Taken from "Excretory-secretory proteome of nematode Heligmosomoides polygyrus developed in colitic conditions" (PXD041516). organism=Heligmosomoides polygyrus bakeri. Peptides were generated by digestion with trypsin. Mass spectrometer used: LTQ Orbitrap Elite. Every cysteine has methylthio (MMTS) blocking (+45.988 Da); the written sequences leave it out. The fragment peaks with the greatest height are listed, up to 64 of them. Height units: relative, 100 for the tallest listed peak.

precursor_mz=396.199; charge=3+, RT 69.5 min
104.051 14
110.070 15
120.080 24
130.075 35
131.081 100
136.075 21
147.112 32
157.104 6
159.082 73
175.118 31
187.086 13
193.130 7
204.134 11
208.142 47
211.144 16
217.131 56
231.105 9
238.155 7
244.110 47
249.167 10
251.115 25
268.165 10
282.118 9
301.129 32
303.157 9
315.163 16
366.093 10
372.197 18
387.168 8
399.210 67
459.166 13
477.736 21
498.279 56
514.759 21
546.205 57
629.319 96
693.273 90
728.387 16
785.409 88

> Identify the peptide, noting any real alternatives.
SAGWGVMVSHR
Confidence in the match: firm
Alternative assignments: n/a

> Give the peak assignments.
104.051,imm. M
110.070,imm. H
131.081,a2
175.118,y1
244.110,int. GW
301.129,int. GWG
315.163,y5++
399.210,y3
477.736,y8-NH3++
498.279,y4
514.759,y9++
629.319,y5
728.387,y6
785.409,y7

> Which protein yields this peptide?
Enolase (HPBE_LOCUS19274, A0A183GB30), residues 332 to 342.